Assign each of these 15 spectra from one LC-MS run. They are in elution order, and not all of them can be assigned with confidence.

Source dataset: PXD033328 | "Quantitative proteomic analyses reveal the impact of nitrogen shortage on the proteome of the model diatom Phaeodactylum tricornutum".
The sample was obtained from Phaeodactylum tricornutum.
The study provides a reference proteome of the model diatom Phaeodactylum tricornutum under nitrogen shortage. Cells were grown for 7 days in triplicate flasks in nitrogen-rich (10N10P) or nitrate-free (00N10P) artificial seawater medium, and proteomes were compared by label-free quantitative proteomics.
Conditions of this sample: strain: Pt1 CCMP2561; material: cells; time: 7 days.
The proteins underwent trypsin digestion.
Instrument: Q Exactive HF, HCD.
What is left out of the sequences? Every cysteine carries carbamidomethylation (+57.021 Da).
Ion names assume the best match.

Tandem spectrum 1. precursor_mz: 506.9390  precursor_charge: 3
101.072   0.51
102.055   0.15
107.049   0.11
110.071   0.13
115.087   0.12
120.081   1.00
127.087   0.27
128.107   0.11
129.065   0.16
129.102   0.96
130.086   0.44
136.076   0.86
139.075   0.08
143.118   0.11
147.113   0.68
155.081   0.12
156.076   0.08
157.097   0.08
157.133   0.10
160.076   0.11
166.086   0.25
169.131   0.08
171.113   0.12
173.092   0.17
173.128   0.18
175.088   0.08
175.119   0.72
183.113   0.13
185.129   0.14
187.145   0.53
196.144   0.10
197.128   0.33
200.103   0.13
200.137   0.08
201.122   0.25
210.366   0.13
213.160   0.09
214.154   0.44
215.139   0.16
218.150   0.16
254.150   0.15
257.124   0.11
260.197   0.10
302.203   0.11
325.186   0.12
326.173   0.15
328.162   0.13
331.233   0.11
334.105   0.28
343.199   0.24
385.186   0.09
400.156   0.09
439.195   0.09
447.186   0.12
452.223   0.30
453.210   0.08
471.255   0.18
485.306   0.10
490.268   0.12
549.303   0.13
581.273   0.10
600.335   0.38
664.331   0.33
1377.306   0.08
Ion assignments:
mz,ion
147.113,y(1)
218.150,y(2)
331.233,y(3)
549.303,y(5)
664.331,y(6)
215.139,b(2)
343.199,b(3)
471.255,b(4)
129.102,y(1)-H2O
130.086,y(1)-NH3
200.137,y(2)-H2O
201.122,y(2)-NH3
485.306,y(5)-CH4SO
600.335,y(6)-CH4SO
197.128,b(2)-H2O
325.186,b(3)-H2O
326.173,b(3)-NH3
187.145,a(2)
328.162,int(QQA)
334.105,int(DAM(+15.99))
101.072,immonium Q
Proposed peptide: TLQQAQALDAM(+15.99)LAK selected as M+1 (0.99)
Share of listed intensity explained: 44% | Species: Phaeodactylum tricornutum

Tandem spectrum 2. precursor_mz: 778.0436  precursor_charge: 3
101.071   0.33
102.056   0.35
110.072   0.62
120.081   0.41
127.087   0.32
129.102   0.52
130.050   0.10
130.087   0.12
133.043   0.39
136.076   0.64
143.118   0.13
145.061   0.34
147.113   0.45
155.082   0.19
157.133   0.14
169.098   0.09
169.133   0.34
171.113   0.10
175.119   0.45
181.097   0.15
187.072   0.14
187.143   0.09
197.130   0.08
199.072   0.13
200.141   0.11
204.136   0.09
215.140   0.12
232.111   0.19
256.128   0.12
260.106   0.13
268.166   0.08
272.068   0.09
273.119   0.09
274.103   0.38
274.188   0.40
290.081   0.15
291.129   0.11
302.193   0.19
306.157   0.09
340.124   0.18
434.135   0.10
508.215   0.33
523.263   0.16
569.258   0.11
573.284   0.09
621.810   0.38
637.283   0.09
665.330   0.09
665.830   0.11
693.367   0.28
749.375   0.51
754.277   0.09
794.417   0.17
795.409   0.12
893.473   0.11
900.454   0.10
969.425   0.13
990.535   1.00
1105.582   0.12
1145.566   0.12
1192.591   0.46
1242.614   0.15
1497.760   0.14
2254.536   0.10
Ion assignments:
mz,ion
175.119,y(1)
523.263,y(4)
693.367,y(6)
794.417,y(7)
990.535,y(9)
1192.591,y(11)
665.330,y(12)^2+
1497.760,y(14)
749.375,y(14)^2+
145.061,b(2)
274.103,b(3)
434.135,b(4)
306.157,int(PAH)
340.124,int(HSD)
508.215,int(PAHSD)
102.056,immonium E
110.072,immonium H
120.081,immonium F
133.043,immonium C(cam)
665.830,y(12)^2+ isotope
Proposed peptide: SGECVSTLPAHSDPVTAVSFNR selected as M+1 (0.99)
Share of listed intensity explained: 46% | Species: Phaeodactylum tricornutum

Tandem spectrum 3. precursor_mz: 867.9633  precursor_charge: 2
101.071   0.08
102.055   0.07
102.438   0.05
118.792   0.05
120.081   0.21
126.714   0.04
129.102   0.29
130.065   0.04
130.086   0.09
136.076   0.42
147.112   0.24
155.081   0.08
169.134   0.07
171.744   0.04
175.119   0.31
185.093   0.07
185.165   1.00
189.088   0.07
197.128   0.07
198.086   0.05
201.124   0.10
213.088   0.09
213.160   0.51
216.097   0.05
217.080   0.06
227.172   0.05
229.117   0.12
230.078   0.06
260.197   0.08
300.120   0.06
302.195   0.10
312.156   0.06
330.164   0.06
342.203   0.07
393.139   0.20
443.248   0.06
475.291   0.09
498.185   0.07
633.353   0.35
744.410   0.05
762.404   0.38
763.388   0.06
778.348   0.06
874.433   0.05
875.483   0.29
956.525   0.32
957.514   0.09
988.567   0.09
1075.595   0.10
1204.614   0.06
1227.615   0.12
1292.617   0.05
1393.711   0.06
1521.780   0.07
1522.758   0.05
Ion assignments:
mz,ion
147.112,y(1)
260.197,y(2)
475.291,y(4)
633.353,y(6)
762.404,y(7)
875.483,y(8)
988.567,y(9)
1075.595,y(10)
1521.780,y(14)
213.160,b(2)
342.203,b(3)
443.248,b(4)
129.102,y(1)-H2O
130.086,y(1)-NH3
185.165,a(2)
189.088,int(TS)
198.086,int(SQ-H2O)
201.124,int(SL)
216.097,int(SQ)
217.080,int(SE)
229.117,int(VE)
312.156,int(VET-H2O)
330.164,int(VET)
101.071,immonium Q
102.055,immonium E
Proposed peptide: IVETSESLIEGTSQLK selected as M+1 (0.99)
Share of listed intensity explained: 59% | Species: Phaeodactylum tricornutum

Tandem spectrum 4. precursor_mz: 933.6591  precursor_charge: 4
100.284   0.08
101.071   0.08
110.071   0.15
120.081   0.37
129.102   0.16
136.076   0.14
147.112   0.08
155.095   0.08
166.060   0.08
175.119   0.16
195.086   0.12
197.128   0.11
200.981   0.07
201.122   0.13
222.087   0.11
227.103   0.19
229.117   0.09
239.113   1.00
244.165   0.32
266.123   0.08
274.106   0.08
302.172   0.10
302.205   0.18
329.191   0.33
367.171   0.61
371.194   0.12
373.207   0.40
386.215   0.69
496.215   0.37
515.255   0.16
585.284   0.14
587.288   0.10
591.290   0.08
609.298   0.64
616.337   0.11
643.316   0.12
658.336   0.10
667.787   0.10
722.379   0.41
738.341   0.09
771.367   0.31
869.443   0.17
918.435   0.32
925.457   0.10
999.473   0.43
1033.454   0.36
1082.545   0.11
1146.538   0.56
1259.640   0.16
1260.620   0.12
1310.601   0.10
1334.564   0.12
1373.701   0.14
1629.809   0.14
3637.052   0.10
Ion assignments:
mz,ion
175.119,y(1)
329.191,y(3)
386.215,y(4)
515.255,y(5)
643.316,y(6)
771.367,y(7)
918.435,y(8)
1033.454,y(9)
1334.564,y(12)
667.787,y(12)^2+
101.071,a(2)
110.071,immonium H
120.081,immonium F
Proposed peptide: GAIPELDQHGWENQNM(+15.99)ATADNSATEDFQQEGPGR selected as M+2 (0.45); alternatively another sequence or form (0.55)

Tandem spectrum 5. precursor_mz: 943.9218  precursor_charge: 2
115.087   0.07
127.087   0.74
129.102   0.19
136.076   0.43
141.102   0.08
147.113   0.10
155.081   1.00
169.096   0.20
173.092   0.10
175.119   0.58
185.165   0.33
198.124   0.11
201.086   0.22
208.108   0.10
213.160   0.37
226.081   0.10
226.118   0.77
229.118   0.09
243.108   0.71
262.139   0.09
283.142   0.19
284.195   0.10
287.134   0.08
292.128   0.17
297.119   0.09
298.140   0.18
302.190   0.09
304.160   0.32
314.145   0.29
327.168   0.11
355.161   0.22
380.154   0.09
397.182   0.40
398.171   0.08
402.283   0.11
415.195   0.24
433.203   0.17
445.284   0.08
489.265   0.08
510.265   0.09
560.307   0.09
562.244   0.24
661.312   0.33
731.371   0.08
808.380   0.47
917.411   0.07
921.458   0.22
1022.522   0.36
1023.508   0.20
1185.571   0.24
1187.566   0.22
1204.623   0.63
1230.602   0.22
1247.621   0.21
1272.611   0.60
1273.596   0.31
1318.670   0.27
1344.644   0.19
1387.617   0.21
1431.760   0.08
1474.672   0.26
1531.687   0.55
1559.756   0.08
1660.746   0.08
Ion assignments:
mz,ion
175.119,y(1)
304.160,y(2)
433.203,y(3)
562.244,y(4)
661.312,y(5)
808.380,y(6)
921.458,y(7)
1022.522,y(8)
1185.571,y(9)
1272.611,y(10)
1387.617,y(11)
1474.672,y(12)
1531.687,y(13)
1660.746,y(14)
155.081,b(2)
226.118,b(3)
355.161,b(4)
287.134,y(2)-NH3
415.195,y(3)-H2O
208.108,b(3)-H2O
127.087,a(2)
198.124,a(3)
327.168,a(4)
141.102,int(PA-CO)
169.096,int(PA)
173.092,int(AE-CO)
201.086,int(AE)
229.118,int(VE)
298.140,int(PAE)
136.076,immonium Y
Proposed peptide: GPAEGSDSYTLFVEEER selected as M+1 (0.99)
Share of listed intensity explained: 59% | Species: Phaeodactylum tricornutum

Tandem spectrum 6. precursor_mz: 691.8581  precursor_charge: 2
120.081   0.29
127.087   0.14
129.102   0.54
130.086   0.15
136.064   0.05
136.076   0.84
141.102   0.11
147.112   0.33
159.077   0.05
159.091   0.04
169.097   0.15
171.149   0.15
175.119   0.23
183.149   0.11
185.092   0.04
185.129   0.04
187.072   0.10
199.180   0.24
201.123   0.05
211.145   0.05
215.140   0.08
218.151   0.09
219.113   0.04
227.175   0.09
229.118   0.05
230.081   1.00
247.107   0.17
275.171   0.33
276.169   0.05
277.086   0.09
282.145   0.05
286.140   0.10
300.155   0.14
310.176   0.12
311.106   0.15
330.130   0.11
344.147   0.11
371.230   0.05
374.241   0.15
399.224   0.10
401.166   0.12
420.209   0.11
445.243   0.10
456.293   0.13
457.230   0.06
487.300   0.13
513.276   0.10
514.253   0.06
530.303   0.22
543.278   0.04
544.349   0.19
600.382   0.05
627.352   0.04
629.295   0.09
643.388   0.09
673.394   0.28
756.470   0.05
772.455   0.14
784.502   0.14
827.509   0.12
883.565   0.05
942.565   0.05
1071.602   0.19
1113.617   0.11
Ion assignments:
mz,ion
147.112,y(1)
218.151,y(2)
275.171,y(3)
374.241,y(4)
544.349,y(6)
673.394,y(7)
772.455,y(8)
942.565,y(10)
1071.602,y(11)
311.106,b(2)
129.102,y(1)-H2O
130.086,y(1)-NH3
201.123,y(2)-NH3
247.107,b(2)-CH4SO
282.145,int(EGL-H2O)
286.140,int(VEG)
300.155,int(EGL)
399.224,int(EGLV)
136.076,immonium Y
Proposed peptide: YM(+15.99)EGLVEGLVGAK selected as M+1 (0.99)
Share of listed intensity explained: 43% | Species: Phaeodactylum tricornutum

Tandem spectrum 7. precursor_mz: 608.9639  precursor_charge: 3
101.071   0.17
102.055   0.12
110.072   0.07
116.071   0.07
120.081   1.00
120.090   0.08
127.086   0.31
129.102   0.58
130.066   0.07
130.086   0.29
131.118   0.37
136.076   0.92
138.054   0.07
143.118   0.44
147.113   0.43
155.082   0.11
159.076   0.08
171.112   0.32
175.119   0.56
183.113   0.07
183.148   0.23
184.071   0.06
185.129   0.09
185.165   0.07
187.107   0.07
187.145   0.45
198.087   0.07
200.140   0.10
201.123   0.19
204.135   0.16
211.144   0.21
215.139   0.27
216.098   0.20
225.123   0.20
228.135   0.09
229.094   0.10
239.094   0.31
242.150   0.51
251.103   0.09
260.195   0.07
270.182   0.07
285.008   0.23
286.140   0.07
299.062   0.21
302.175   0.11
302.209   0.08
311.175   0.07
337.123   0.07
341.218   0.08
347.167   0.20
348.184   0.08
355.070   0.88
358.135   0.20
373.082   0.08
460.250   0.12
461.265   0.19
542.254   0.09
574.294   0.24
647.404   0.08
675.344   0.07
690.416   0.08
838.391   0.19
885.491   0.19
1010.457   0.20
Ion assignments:
mz,ion
175.119,y(1)
347.167,y(3)
460.250,y(4)
574.294,y(5)
675.344,y(6)
838.391,y(7)
1010.457,y(9)
136.076,immonium Y
Proposed peptide: GDVNTITIGDYTNIGDR selected as M+1 (0.90)
Share of listed intensity explained: 19% | Species: Phaeodactylum tricornutum

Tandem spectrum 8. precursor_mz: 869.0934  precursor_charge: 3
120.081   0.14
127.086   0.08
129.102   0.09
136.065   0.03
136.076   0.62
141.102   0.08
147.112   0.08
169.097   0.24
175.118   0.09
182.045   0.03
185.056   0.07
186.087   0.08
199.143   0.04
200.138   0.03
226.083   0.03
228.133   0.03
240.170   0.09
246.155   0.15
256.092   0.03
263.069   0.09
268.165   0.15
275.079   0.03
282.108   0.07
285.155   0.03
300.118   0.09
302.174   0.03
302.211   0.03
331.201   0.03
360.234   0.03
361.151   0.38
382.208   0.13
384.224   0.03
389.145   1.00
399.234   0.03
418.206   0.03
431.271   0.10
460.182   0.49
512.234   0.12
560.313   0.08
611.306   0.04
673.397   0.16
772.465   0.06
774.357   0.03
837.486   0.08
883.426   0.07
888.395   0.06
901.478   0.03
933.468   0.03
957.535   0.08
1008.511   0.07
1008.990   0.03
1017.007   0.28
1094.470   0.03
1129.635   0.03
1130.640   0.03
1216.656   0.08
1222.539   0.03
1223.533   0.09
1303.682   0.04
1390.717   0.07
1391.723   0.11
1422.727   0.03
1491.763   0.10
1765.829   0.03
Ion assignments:
mz,ion
147.112,y(1)
360.234,y(3)
431.271,y(4)
560.313,y(5)
673.397,y(6)
772.465,y(7)
957.535,y(9)
1129.635,y(11)
1216.656,y(12)
1303.682,y(13)
1390.717,y(14)
1491.763,y(15)
1765.829,y(17)
883.426,y(17)^2+
1017.007,y(20)^2+
226.083,b(3)
389.145,b(4)
460.182,b(5)
129.102,y(1)-H2O
361.151,a(4)
141.102,int(PA-CO)
169.097,int(PA)
186.087,int(AN)
268.165,int(PAV)
275.079,int(NC)
285.155,int(AVN)
382.208,int(PAVN)
136.076,immonium Y
1130.640,y(11) isotope
1391.723,y(14) isotope
Proposed peptide: AN(-17.03)GYAIPAVNCTSSSTANAVLEAGRK (0.45); alternatively another sequence or form (0.55)

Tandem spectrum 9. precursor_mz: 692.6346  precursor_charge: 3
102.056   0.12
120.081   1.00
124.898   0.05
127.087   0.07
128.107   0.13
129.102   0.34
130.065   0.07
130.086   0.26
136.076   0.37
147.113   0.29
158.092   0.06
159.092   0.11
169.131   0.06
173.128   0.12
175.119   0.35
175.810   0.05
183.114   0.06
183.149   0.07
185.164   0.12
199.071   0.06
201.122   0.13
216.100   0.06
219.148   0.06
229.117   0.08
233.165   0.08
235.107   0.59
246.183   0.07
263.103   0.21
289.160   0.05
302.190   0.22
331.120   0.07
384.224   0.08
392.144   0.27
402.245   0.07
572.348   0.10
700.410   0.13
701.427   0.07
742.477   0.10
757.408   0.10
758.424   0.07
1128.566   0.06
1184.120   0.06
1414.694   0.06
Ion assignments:
mz,ion
175.119,y(1)
289.160,y(2)
402.245,y(3)
572.348,y(5)
700.410,y(6)
263.103,b(2)
392.144,b(3)
158.092,y(1)-NH3
235.107,a(2)
201.122,int(EV-CO)
229.117,int(EV)
102.056,immonium E
120.081,immonium F
Proposed peptide: DFEVFCDDM(+15.99)AEQAVINR selected as M+1 (0.90)
Share of listed intensity explained: 49% | Species: Phaeodactylum tricornutum

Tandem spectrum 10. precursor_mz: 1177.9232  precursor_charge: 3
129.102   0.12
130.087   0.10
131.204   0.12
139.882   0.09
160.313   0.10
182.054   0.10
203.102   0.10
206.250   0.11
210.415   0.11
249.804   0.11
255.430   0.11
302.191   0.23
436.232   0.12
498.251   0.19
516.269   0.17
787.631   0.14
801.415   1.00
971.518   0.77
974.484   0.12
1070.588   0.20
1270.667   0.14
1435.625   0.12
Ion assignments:
mz,ion
801.415,y(7)
971.518,y(9)
1070.588,y(10)
1270.667,y(12)
203.102,b(2)
516.269,b(5)
498.251,b(5)-H2O
Proposed peptide: TTIEAIAAVQGGTQSLHTNSYDEAVGLPTQQTAR selected as M+3 (0.35); alternatively TTIEAIAAVQGGTQSLHTN(+0.98)SYDEAVGLPTQQTAR selected as M+2 (0.15); alternatively another sequence or form (0.50)
Deamidation and a 13C precursor both add about 1 Da.

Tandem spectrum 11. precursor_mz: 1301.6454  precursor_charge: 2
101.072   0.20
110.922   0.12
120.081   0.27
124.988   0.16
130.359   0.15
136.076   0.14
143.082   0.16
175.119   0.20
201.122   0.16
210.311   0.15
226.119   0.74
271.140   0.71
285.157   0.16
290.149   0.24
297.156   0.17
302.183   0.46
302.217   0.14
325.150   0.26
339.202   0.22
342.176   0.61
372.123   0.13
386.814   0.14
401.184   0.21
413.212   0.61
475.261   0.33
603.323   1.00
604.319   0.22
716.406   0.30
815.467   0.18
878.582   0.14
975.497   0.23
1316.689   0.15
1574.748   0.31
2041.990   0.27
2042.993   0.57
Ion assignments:
mz,ion
175.119,y(1)
475.261,y(5)
603.323,y(7)
716.406,y(8)
815.467,y(9)
975.497,y(10)
1316.689,y(14)
1574.748,y(17)
2041.990,y(21)
143.082,b(2)
271.140,b(3)
342.176,b(4)
413.212,b(5)
325.150,b(4)-NH3
226.119,int(PQ)
285.157,int(GNL)
290.149,int(AAF)
339.202,int(PQL)
101.072,immonium Q
120.081,immonium F
2042.993,y(21) isotope
Proposed peptide: AAQAAFPQLESNGGGNLCVIGAGAATR selected as M+1 (0.80); alternatively AAQAAFPQ(+0.98)LESNGGGNLCVIGAGAATR (0.10); alternatively AAQAAFPQLESN(+0.98)GGGNLCVIGAGAATR (0.05)
Deamidation and a 13C precursor both add about 1 Da.
Species: Phaeodactylum tricornutum

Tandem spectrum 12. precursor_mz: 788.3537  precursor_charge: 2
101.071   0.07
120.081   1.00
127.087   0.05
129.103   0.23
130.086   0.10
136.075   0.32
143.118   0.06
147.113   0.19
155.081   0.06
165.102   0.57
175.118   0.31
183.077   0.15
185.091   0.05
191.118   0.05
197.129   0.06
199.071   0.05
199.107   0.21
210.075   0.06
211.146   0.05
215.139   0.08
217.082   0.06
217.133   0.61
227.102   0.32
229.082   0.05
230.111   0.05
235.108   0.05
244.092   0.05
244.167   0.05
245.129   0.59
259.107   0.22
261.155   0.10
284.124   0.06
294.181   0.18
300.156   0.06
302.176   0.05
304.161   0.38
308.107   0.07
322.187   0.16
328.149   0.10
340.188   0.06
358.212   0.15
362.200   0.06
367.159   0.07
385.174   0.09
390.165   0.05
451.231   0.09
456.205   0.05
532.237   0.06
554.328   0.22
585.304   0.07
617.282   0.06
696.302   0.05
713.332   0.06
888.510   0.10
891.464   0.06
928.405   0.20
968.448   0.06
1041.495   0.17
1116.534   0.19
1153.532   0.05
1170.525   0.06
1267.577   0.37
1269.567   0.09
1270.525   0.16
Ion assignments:
mz,ion
175.118,y(1)
322.187,y(2)
451.231,y(3)
713.332,y(5)
928.405,y(7)
1041.495,y(8)
1170.525,y(9)
1267.577,y(10)
308.107,b(2)
696.302,y(5)-NH3
456.205,y(7)-NH3^2+
1153.532,y(9)-NH3
340.188,int(PEL)
101.071,immonium Q
120.081,immonium F
Proposed peptide: FCPELSQFDEFR selected as M+1 (0.99)
Share of listed intensity explained: 29% | Species: Phaeodactylum tricornutum

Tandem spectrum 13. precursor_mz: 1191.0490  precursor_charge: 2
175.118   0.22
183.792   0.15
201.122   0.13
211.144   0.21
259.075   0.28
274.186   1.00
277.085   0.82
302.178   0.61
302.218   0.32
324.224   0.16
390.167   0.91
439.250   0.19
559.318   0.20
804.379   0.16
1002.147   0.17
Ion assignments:
mz,ion
175.118,y(1)
274.186,y(2)
559.318,y(5)
277.085,b(2)
390.167,b(3)
259.075,b(2)-H2O
211.144,int(LP)
Proposed peptide: M(+15.99)ELPLLDVEYDQDEDGLDVR selected as M+1 (0.90)
Share of listed intensity explained: 66% | Species: Phaeodactylum tricornutum

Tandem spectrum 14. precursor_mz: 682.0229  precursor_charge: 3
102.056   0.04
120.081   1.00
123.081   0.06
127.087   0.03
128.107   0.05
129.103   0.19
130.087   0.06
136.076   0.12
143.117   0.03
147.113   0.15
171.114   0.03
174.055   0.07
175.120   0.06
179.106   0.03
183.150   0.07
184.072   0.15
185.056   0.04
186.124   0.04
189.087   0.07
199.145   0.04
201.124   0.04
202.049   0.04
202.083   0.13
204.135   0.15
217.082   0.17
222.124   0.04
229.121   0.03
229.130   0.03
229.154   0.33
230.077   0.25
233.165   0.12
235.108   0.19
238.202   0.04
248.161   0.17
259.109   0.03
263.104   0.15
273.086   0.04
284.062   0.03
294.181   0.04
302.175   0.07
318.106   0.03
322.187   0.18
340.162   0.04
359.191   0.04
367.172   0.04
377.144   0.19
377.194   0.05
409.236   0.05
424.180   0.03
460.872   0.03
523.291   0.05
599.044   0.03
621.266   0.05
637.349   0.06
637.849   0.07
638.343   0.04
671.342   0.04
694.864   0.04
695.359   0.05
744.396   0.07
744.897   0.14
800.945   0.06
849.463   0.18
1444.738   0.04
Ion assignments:
mz,ion
175.120,y(1)
322.187,y(2)
409.236,y(6)^2+
523.291,y(8)^2+
637.349,y(10)^2+
694.864,y(11)^2+
744.396,y(12)^2+
800.945,y(13)^2+
849.463,y(14)^2+
217.082,b(2)
189.087,a(2)
102.056,immonium E
120.081,immonium F
637.849,y(10)^2+ isotope
744.897,y(12)^2+ isotope
Proposed peptide: TDEPIVDLDLDRLPEFR selected as M+1 (0.99)
Share of listed intensity explained: 37% | Species: Phaeodactylum tricornutum

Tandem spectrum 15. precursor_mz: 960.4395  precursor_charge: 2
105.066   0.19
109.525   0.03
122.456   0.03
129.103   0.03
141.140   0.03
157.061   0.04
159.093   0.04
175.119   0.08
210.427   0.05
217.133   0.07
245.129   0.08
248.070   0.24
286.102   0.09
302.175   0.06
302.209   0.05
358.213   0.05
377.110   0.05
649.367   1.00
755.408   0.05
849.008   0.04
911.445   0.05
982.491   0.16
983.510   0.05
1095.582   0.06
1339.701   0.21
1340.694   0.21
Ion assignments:
mz,ion
175.119,y(1)
649.367,y(5)
982.491,y(8)
1095.582,y(9)
1339.701,y(11)
248.070,b(2)
377.110,b(3)
217.133,int(PF-CO)
245.129,int(PF)
358.213,int(PFL)
1340.694,y(11) isotope
Proposed peptide: SCESDPFLAFDPYTLR selected as M+2 (0.99)
Share of listed intensity explained: 72% | Species: Phaeodactylum tricornutum